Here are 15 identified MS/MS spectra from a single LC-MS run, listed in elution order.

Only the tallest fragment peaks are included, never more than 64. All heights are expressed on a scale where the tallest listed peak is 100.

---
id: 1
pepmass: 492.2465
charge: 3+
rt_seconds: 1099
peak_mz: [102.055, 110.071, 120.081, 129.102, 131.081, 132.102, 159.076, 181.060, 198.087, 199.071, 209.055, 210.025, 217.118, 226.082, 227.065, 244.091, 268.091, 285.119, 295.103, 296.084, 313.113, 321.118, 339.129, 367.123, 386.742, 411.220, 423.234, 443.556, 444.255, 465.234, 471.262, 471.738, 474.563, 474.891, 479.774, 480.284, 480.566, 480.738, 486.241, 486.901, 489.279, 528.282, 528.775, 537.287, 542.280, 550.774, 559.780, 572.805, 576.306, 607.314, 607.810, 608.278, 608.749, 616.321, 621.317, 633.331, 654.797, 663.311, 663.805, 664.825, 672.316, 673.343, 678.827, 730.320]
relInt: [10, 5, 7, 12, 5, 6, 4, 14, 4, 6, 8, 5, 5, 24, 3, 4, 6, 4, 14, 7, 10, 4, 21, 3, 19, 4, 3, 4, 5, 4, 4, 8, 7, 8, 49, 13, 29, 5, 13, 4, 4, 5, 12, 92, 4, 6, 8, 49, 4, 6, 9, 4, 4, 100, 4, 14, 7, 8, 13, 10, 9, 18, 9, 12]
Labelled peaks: 132.102 y1 +L; 386.742 y6²⁺; 444.255 y7²⁺ +D; 479.774 y8²⁺ +A; 537.287 y9²⁺ +D; 572.805 y10²⁺ +A; 616.321 y11²⁺ +S; 411.220 y11³⁺; 673.343 y12²⁺ +N; 244.091 b2 +EN; 672.316 b12²⁺; 471.262 y8-NH3²⁺; 528.282 y9-H2O²⁺; 528.775 y9-NH3²⁺; 607.314 y11-H2O²⁺; 607.810 y11-NH3²⁺; 664.825 y12-NH3²⁺; 226.082 b2-H2O; 227.065 b2-NH3; 313.113 b3-H2O; 663.311 b12-H2O²⁺; 663.805 b12-NH3²⁺; 102.055 a1; 486.241 p-H2O³⁺; 131.081 SA-CO internal; 159.076 SA internal
Suggested sequence: ENSADADRAREKL - almost certain
Chemical formula: C58H99N21O24
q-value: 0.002
Observed mass: 1473.718 Da

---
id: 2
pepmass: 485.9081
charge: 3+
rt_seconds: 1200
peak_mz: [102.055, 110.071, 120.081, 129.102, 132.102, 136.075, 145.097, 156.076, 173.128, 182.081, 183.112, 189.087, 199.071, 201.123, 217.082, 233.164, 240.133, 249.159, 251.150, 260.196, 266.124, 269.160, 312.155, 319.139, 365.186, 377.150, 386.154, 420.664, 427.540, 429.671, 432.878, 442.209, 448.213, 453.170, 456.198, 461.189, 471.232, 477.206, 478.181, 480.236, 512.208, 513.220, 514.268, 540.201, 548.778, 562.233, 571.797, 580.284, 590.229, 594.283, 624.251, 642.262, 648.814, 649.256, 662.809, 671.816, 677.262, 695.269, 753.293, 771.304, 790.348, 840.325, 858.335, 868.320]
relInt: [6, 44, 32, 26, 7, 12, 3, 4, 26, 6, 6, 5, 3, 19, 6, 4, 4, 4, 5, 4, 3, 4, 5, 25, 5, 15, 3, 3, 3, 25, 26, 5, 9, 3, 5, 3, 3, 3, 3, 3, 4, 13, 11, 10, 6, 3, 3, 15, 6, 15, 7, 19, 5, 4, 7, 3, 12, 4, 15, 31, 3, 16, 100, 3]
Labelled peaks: 132.102 y1 +L; 269.160 y2 +H; 365.186 b6²⁺; 514.268 b9²⁺ +VAQ; 594.283 b10²⁺ +C[+57.0215]; 662.809 b11²⁺ +H; 251.150 y2-H2O; 145.097 a2; 480.236 p-NH3³⁺; 102.055 imm(E); 110.071 imm(H)
Suggested sequence: TARERDVAQC[+57.0215]HL - highly likely
Chemical formula: C58H98N22O20S
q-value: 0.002
Protein: IQ motif and SEC7 domain-containing protein 2 (IQSEC2, Q5JU85)
Protein positions: 148-159
Observed mass: 1454.702 Da

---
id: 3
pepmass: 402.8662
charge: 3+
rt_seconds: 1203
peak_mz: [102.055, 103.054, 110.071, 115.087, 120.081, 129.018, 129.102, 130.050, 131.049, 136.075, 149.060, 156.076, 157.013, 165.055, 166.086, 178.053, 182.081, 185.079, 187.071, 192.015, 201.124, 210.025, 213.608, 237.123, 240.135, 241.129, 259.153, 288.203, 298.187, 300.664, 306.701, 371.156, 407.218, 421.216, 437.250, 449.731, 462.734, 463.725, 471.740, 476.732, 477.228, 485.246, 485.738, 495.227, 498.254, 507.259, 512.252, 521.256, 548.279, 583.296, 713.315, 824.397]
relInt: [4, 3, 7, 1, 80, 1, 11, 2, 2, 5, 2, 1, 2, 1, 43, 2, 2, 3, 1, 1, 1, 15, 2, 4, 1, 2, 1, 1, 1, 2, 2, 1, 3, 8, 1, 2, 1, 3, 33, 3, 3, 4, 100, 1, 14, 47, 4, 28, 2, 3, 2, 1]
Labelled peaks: 166.086 y1 +F; 237.123 y2 +A; 300.664 b5²⁺; 421.216 b8²⁺ +PSG; 485.738 b9²⁺ +E; 521.256 b10²⁺ +A; 241.129 b2-NH3; 213.608 b4-H2O²⁺; 583.296 b5-NH3; 824.397 b8-NH3; 476.732 b9-H2O²⁺; 477.228 b9-NH3²⁺; 512.252 b10-H2O²⁺; 187.071 EG internal; 371.156 PSGE internal; 102.055 imm(E); 120.081 imm(F)
Suggested sequence: TREGRPSGEAF - highly likely
Chemical formula: C50H79N17O18
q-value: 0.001
Observed mass: 1205.577 Da

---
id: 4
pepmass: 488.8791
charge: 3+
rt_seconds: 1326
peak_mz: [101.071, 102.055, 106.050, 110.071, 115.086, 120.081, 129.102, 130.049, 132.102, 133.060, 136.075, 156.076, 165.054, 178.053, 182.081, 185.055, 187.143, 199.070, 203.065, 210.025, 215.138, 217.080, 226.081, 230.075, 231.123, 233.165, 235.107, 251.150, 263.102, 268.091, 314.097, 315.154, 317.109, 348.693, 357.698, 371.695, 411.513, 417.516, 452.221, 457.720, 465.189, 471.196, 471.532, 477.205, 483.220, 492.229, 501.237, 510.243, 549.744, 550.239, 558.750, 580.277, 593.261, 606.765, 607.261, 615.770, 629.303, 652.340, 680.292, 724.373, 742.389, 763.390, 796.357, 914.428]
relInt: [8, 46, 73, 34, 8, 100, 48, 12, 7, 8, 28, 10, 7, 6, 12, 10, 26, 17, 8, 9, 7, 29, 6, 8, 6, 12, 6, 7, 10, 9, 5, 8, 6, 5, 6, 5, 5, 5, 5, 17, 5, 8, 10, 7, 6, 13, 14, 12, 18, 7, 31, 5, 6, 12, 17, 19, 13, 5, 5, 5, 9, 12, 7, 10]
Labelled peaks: 106.050 y1 +S; 263.102 b2 +FD; 629.303 b5 +KHT; 315.154 b5²⁺; 742.389 b6 +L; 371.695 b6²⁺; 914.428 b8 +GD; 457.720 b8²⁺; 501.237 b9²⁺ +S; 558.750 b10²⁺ +D; 615.770 b11²⁺ +N; 680.292 b12²⁺ +E; 217.080 y2-H2O; 510.243 b4-H2O; 724.373 b6-H2O; 492.229 b9-H2O²⁺; 549.744 b10-H2O²⁺; 550.239 b10-NH3²⁺; 606.765 b11-H2O²⁺; 607.261 b11-NH3²⁺; 235.107 a2; 185.055 DS-H2O internal; 187.143 TL-CO internal; 203.065 DS internal; 215.138 TL internal; 230.075 DN internal; 317.109 SDN internal; 102.055 imm(E); 110.071 imm(H); 120.081 imm(F)
Suggested sequence: FDKHTLGDSDNES - almost certain
Chemical formula: C60H89N17O26
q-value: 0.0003
Protein: Ferritin heavy chain (FTH1, P02794)
Protein positions: 171-183
Observed mass: 1463.615 Da

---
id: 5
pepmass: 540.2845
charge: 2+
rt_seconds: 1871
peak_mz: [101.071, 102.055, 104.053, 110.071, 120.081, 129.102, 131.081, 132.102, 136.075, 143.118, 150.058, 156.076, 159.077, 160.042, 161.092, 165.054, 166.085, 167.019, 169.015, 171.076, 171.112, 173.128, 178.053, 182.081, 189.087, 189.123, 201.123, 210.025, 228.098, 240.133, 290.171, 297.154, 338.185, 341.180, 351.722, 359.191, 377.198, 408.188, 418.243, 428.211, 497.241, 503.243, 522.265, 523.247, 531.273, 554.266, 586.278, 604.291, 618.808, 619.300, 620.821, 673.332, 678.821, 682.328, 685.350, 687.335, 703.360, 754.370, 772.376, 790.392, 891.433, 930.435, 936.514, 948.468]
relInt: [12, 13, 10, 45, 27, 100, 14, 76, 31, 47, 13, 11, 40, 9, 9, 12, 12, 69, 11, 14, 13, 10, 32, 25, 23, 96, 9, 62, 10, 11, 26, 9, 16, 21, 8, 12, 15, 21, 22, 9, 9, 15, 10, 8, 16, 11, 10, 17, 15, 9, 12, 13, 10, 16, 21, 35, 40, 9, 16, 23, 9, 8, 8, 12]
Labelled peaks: 132.102 y1 +L; 189.123 y2 +G; 290.171 y3 +T; 377.198 y4 +S; 159.077 b2 +TG; 503.243 b5 +TKD; 604.291 b6 +T; 703.360 b7 +V; 790.392 b8 +S; 891.433 b9 +T; 948.468 b10 +G; 171.112 y2-H2O; 359.191 y4-H2O; 586.278 b6-H2O; 685.350 b7-H2O; 772.376 b8-H2O; 131.081 a2; 531.273 p-H2O²⁺
Suggested sequence: TGTKDTVSTGL - almost certain
Chemical formula: C44H78N12O19
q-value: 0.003
Protein: Perilipin-4 (PLIN4, Q96Q06)
Protein positions: 166-176
Observed mass: 1078.554 Da

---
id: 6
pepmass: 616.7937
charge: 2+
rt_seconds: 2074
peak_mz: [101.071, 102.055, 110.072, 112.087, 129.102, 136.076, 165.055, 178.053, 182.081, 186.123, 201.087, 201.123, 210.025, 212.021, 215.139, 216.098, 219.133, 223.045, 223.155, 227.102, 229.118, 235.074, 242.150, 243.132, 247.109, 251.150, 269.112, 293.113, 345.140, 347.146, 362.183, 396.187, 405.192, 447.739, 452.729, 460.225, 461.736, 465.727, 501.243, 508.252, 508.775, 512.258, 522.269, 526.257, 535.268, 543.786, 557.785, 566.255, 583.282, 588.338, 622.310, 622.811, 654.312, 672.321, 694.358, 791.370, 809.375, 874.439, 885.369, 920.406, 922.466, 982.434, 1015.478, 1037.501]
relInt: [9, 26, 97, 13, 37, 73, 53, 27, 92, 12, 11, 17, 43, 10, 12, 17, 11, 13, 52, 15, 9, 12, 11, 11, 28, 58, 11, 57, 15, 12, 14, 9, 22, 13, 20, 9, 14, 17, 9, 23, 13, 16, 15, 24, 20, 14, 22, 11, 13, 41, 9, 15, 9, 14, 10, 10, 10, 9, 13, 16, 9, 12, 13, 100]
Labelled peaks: 182.081 y1 +Y; 982.434 y8; 251.150 b2 +HL; 566.255 b5 +EEG; 694.358 b6 +K; 809.375 b7 +D; 405.192 b7²⁺; 922.466 b8 +L; 461.736 b8²⁺; 526.257 b9²⁺ +E; 293.113 y2-H2O; 362.183 b3-H2O; 791.370 b7-H2O; 396.187 b7-H2O²⁺; 452.729 b8-H2O²⁺; 223.155 a2; 186.123 GK internal; 201.123 DL-CO internal; 215.139 LE-CO internal; 229.118 DL internal; 243.132 LE internal; 102.055 imm(E); 110.072 imm(H); 136.076 imm(Y)
Suggested sequence: HLEEGKDLEY - almost certain
Chemical formula: C54H81N13O20
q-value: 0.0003
Protein: Unconventional myosin-Va (MYO5A, Q9Y4I1)
Protein positions: 41-50
Observed mass: 1231.573 Da

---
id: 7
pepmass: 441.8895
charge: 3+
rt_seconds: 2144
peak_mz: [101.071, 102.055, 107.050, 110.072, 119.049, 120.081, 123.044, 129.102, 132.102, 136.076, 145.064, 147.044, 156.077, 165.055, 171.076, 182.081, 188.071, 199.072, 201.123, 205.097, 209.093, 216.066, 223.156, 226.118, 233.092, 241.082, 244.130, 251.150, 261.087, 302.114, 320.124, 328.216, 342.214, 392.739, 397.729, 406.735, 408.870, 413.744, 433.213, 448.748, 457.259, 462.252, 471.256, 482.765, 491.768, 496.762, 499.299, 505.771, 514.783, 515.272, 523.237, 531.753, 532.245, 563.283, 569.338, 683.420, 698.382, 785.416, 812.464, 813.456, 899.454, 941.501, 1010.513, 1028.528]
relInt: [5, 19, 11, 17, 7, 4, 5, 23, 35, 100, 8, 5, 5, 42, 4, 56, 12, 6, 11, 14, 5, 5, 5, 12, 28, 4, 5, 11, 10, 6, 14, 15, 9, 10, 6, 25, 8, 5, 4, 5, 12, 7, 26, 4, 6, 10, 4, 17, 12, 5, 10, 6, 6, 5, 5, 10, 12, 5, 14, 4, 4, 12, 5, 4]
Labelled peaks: 182.081 y1 +Y; 244.130 b2 +DK; 499.299 b4 +VR; 683.420 b6 +AL; 342.214 b6²⁺; 812.464 b7 +E; 406.735 b7²⁺; 941.501 b8 +E; 471.256 b8²⁺; 1028.528 b9 +S; 226.118 b2-H2O; 397.729 b7-H2O²⁺; 462.252 b8-H2O²⁺; 505.771 b9-H2O²⁺; 563.283 b10-NH3²⁺; 102.055 imm(E); 136.076 imm(Y)
Suggested sequence: DKVRALEESNY - almost certain
Chemical formula: C56H90N16O21
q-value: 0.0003
Protein: Keratin, type I cytoskeletal 10 (KRT10, P13645)
Protein positions: 162-172
Observed mass: 1322.647 Da

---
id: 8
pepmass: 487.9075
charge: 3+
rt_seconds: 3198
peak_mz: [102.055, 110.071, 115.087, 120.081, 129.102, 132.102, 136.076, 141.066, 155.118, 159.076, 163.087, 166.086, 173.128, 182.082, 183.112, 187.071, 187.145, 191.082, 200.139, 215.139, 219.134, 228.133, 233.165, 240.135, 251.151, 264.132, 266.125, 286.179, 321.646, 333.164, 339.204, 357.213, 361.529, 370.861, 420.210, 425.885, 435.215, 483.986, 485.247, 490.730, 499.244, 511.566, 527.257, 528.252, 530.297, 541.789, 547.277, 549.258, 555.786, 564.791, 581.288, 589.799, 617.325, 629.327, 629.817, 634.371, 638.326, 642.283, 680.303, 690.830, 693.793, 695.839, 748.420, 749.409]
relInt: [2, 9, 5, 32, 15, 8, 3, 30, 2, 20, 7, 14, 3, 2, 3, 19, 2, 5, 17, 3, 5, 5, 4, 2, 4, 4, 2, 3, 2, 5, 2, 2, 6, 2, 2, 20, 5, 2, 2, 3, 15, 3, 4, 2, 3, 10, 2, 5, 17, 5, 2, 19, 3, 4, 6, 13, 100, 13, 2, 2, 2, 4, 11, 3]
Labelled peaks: 166.086 y1 +F; 634.371 y5; 589.799 y10²⁺; 638.326 y11²⁺ +P; 425.885 y11³⁺; 695.839 y12²⁺ +D; 187.071 b2 +AD; 527.257 b5 +PSR; 264.132 b5²⁺; 528.252 b10²⁺; 581.288 y10-NH3²⁺; 629.817 y11-NH3²⁺; 159.076 a2; 642.283 PSRADD internal; 120.081 imm(F)
Suggested sequence: ADPSRADDARQLF - almost certain
Chemical formula: C61H96N20O22
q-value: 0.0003
Protein: Guanine nucleotide-binding protein G(i) subunit alpha-2 (GNAI2, P04899)
Protein positions: 96-108
Observed mass: 1460.701 Da

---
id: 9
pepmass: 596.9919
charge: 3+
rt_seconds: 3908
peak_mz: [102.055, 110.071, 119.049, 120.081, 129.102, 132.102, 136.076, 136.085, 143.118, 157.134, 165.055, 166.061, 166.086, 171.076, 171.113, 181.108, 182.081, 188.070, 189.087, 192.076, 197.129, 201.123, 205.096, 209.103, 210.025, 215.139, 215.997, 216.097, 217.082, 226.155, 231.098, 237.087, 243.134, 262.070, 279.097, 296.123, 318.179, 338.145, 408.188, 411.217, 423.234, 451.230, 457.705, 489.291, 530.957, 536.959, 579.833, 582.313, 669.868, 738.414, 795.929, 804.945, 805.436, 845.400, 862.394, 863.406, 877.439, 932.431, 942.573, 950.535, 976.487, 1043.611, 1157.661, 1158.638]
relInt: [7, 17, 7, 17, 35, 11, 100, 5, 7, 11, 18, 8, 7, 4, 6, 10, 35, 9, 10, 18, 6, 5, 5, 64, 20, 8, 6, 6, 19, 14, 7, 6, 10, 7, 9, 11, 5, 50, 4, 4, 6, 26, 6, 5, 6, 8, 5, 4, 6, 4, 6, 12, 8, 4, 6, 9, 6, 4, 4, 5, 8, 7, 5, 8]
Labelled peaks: 182.081 y1 +Y; 296.123 y2 +N; 950.535 y9; 669.868 y12²⁺ +PKY; 209.103 b2 +AH; 338.145 b3 +E; 451.230 b4 +L; 279.097 y2-NH3; 411.217 b7-H2O²⁺; 738.414 b14-H2O²⁺; 795.929 b15-NH3²⁺; 181.108 a2; 423.234 a4; 143.118 GL-CO internal; 171.113 GL internal; 197.129 LT-H2O internal; 215.139 LT internal; 216.097 TN internal; 226.155 PK internal; 243.134 EL internal; 102.055 imm(E); 110.071 imm(H); 136.076 imm(Y)
Suggested sequence: AHELPKYGVKVGLTNY - highly likely
Chemical formula: C83H129N21O23
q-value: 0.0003
Protein: Large ribosomal subunit protein uL18 (RPL5, P46777)
Protein positions: 80-95
Observed mass: 1787.954 Da

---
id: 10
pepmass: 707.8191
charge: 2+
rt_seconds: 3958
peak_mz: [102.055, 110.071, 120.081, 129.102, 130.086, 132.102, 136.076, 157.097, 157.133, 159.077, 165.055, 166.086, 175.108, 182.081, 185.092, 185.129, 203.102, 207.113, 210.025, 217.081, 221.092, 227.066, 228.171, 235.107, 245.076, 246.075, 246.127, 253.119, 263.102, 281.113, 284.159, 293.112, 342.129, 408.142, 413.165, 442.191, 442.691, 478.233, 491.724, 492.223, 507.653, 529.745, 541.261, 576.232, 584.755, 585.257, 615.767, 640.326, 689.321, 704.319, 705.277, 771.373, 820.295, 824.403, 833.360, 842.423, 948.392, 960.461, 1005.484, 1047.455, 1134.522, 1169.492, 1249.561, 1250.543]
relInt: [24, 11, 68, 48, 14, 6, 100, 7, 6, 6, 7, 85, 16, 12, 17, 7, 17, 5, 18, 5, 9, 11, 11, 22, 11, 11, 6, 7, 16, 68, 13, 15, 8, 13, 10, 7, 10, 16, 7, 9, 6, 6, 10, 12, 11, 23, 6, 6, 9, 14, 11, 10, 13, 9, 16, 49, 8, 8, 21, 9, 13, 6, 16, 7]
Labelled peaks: 166.086 y1 +F; 281.113 y2 +D; 203.102 b2 +TT; 771.373 b7; 842.423 b8 +A; 1005.484 b9 +Y; 1134.522 b10 +E; 1249.561 b11 +D; 263.102 y2-H2O; 185.092 b2-H2O; 284.159 b3-H2O; 824.403 b8-H2O; 175.108 a2; 207.113 AY-CO internal; 217.081 ED-CO internal; 227.066 ED-H2O internal; 228.171 VK internal; 235.107 AY internal; 245.076 ED internal; 293.112 YE internal; 342.129 PED internal; 408.142 YED internal; 413.165 PEDA internal; 576.232 PEDAY internal; 102.055 imm(E); 120.081 imm(F); 136.076 imm(Y)
Suggested sequence: TTVKPEDAYEDF - almost certain
Chemical formula: C63H91N13O24
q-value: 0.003
Protein: Cytoplasmic dynein 1 light intermediate chain 2 (DYNC1LI2, O43237)
Protein positions: 328-339
Observed mass: 1413.624 Da

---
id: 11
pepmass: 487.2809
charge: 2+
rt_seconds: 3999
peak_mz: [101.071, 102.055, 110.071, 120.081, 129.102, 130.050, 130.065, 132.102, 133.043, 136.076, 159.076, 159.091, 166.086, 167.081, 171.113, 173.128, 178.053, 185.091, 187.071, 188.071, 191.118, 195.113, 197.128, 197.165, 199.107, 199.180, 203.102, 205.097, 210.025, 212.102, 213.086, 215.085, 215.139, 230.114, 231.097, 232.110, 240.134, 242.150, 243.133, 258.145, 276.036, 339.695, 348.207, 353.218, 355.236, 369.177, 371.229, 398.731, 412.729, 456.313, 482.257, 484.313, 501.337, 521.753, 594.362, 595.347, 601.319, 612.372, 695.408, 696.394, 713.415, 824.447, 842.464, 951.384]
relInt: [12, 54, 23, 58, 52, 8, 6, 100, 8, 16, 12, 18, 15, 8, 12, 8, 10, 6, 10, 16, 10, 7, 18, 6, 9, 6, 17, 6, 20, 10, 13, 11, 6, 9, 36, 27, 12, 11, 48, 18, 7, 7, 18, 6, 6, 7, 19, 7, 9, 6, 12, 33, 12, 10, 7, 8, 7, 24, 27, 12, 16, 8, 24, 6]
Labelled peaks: 132.102 y1 +L; 258.145 b2 +KE; 371.229 b3 +L; 484.313 b4 +L; 612.372 b5 +Q; 713.415 b6 +T; 842.464 b7 +E; 243.133 y2-H2O; 240.134 b2-H2O; 353.218 b3-H2O; 594.362 b5-H2O; 595.347 b5-NH3; 695.408 b6-H2O; 696.394 b6-NH3; 348.207 b6-H2O²⁺; 824.447 b7-H2O; 412.729 b7-H2O²⁺; 355.236 LLQ internal; 101.071 imm(Q); 102.055 imm(E)
Suggested sequence: KELLQTEL - almost certain
Chemical formula: C43H76N10O15
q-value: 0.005
Protein: Protein S100-A1 (S100A1, P23297)
Protein positions: 35-42
Observed mass: 972.547 Da

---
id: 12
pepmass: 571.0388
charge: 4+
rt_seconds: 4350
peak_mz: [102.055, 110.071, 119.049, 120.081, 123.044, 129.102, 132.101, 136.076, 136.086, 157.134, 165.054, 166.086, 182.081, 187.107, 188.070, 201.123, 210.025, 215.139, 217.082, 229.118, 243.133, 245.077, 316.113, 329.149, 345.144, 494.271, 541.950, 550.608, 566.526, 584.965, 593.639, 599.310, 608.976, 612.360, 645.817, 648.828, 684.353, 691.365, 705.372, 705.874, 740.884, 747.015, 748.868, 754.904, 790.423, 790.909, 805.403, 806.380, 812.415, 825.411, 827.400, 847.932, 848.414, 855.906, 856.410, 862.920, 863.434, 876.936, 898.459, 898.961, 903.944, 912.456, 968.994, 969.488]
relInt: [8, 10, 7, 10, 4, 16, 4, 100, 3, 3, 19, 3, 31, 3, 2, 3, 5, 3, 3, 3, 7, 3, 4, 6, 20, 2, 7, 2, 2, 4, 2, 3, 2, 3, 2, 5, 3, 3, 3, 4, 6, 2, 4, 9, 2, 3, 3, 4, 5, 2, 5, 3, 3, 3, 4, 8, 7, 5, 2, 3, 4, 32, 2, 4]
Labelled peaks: 182.081 y1 +Y; 345.144 y2 +Y; 648.828 b12²⁺; 705.372 b13²⁺ +I; 754.904 b14²⁺ +V; 812.415 b15²⁺ +D; 541.950 b15³⁺; 876.936 b16²⁺ +E; 584.965 b16³⁺; 912.456 b17²⁺ +A; 968.994 b18²⁺ +I; 903.944 b17-NH3²⁺; 566.526 p-H2O⁴⁺; 201.123 DI-CO internal; 217.082 DT internal; 229.118 DI internal; 245.077 DE internal; 316.113 DEA internal; 102.055 imm(E); 136.076 imm(Y); 705.874 b13²⁺ isotope; 969.488 b18²⁺ isotope
Suggested sequence: KGPAPRETKDTDIVDEAIYY - highly likely
Chemical formula: C101H157N25O35
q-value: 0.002
Protein: Actin-related protein 2/3 complex subunit 3 (ARPC3, O15145)
Protein positions: 29-48
Observed mass: 2280.126 Da

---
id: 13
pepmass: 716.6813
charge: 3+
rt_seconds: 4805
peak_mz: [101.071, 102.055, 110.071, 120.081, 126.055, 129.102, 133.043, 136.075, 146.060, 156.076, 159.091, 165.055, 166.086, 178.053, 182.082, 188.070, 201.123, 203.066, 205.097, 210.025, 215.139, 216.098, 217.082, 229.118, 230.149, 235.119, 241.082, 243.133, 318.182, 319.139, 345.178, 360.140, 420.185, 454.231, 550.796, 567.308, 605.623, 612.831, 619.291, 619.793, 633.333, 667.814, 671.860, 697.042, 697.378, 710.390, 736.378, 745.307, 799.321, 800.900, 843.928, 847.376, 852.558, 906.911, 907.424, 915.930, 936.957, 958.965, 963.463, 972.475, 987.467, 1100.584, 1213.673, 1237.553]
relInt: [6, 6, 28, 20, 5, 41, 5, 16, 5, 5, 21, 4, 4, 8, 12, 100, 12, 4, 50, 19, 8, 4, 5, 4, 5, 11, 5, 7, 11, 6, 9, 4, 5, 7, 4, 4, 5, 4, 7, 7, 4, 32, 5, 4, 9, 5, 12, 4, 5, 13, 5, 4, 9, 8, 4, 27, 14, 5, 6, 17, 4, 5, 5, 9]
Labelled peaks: 205.097 y1 +W; 318.182 y2 +L; 230.149 b2 +KT; 345.178 b3 +D; 1100.584 b10; 550.796 b10²⁺; 1213.673 b11 +L; 671.860 b12²⁺ +E; 736.378 b13²⁺ +E; 800.900 b14²⁺ +E; 915.930 b16²⁺ +DD; 972.475 b17²⁺ +L; 906.911 b16-H2O²⁺; 907.424 b16-NH3²⁺; 963.463 b17-H2O²⁺; 102.055 imm(E); 159.091 imm(W)
Suggested sequence: KTDGKEKEAILEEEDDLW - almost certain
Chemical formula: C93H146N22O36
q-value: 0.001
Protein: Syntaxin-binding protein 3 (STXBP3, O00186)
Protein positions: 272-289
Observed mass: 2147.022 Da

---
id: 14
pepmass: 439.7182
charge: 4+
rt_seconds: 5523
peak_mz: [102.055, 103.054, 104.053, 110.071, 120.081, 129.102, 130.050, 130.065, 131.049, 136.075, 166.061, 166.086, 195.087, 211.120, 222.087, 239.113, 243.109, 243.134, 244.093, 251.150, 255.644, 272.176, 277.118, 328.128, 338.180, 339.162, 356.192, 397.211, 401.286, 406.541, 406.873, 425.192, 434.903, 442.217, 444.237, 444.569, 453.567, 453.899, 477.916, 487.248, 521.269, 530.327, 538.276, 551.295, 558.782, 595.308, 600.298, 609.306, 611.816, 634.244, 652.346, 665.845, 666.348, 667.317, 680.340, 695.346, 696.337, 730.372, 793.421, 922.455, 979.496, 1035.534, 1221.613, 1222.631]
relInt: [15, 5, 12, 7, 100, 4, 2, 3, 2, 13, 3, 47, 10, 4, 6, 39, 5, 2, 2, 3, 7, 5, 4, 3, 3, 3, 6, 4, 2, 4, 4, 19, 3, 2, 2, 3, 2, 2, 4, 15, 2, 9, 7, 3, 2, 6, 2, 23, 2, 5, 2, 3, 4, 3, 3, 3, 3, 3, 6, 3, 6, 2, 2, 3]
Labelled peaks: 166.086 y1 +F; 239.113 b2 +TH; 425.192 b3 +W; 538.276 b4 +I; 667.317 b5 +E; 609.306 b10²⁺; 406.541 b10³⁺; 665.845 b11²⁺ +L; 444.237 b11³⁺; 730.372 b12²⁺ +E; 487.248 b12³⁺; 600.298 b10-H2O²⁺; 211.120 a2; 243.134 IE internal; 251.150 LH internal; 102.055 imm(E); 104.053 imm(M); 110.071 imm(H); 120.081 imm(F); 406.873 b10³⁺ isotope; 444.569 b11³⁺ isotope; 666.348 b11²⁺ isotope
Suggested sequence: THWIEGDKLHLEMF - almost certain
Chemical formula: C81H118N20O22S
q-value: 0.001
Protein: Retinoid-binding protein 7 (RBP7, Q96R05)
Protein positions: 108-121
Observed mass: 1754.844 Da

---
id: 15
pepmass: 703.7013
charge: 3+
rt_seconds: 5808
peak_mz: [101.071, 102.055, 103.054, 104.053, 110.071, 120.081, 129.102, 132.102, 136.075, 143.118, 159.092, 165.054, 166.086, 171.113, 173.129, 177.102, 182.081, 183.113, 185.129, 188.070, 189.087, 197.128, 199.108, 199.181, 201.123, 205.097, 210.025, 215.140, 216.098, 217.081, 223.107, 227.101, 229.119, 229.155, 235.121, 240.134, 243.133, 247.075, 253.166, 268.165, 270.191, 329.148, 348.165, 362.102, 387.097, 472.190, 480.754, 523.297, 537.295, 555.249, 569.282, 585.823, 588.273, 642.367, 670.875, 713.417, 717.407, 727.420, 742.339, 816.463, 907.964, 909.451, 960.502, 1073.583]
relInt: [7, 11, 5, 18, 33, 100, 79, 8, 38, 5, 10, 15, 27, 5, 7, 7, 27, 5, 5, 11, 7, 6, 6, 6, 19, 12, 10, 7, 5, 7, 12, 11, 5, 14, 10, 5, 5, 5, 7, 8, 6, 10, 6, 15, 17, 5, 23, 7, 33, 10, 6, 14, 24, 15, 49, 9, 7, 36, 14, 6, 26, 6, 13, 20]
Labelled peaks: 182.081 y1 +Y; 270.191 b2 +IR; 717.407 b7; 960.502 b9 +QD; 480.754 b9²⁺; 1073.583 b10 +L; 537.295 b10²⁺; 585.823 b11²⁺ +P; 642.367 b12²⁺ +L; 670.875 b13²⁺ +G; 727.420 b14²⁺ +L; 907.964 b17²⁺ +MDD; 253.166 b2-NH3; 268.165 PLG internal; 362.102 MDD internal; 101.071 imm(Q); 104.053 imm(M); 110.071 imm(H); 136.075 imm(Y)
Suggested sequence: IRPGGVHQDLPLGLMDDIY - highly likely
Chemical formula: C94H149N25O28S
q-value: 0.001
Protein: NADH dehydrogenase [ubiquinone] iron-sulfur protein 2, mitochondrial (NDUFS2, O75306)
Protein positions: 227-245
Observed mass: 2108.082 Da

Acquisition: organism=Homo sapiens. Conditions of this sample: material: prefrontal cortex, sarkosyl-insoluble filament extract; clinical group: FTLD-TDP type C; extract: sarkosyl-insoluble, chymotrypsin digest; fraction: 1. Digestion: chymotrypsin. Fragmentation: HCD; instrument: Q Exactive Plus.